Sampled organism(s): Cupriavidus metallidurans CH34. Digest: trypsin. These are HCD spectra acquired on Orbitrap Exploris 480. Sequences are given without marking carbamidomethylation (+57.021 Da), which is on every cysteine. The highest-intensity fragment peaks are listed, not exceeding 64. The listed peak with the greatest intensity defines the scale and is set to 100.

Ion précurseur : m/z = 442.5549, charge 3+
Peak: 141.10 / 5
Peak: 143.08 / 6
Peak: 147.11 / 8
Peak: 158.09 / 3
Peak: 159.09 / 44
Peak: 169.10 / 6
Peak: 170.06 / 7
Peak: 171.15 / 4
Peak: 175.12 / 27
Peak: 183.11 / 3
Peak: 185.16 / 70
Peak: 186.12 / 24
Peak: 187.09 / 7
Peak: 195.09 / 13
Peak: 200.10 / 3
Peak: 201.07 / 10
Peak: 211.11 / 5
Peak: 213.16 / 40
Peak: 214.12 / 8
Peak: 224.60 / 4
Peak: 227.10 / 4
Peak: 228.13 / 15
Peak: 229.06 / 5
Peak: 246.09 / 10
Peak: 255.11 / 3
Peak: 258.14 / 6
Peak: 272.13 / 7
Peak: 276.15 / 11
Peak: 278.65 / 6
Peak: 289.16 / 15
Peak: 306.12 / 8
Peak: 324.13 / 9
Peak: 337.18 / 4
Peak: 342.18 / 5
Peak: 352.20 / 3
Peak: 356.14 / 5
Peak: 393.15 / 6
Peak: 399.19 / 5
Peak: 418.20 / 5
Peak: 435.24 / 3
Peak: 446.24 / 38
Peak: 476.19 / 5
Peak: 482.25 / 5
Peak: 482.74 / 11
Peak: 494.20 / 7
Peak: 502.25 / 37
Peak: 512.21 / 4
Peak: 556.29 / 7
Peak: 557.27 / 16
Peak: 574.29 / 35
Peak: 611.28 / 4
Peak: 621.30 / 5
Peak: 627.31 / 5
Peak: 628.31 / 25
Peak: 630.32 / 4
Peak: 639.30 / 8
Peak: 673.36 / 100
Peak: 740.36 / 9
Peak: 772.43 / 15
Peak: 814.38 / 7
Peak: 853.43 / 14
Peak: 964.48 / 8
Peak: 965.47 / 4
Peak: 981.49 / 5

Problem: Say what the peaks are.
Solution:
y1 147.11
b2-NH3 229.06
b2 246.09
y2-H2O 258.14
y2 276.15
y8-H2O²⁺ 482.25
y8-NH3²⁺ 482.74
y4 502.25
y5-H2O 621.30
y5 639.30
y6 740.36
y7 853.43
y8-NH3 964.48
y8 981.49

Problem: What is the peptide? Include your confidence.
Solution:
1) MNVQLTHPEEK (prob. 0.99)

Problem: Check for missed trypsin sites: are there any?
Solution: No missed cleavages.

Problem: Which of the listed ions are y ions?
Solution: y1, y2, y4, y5, y6, y7 and y8.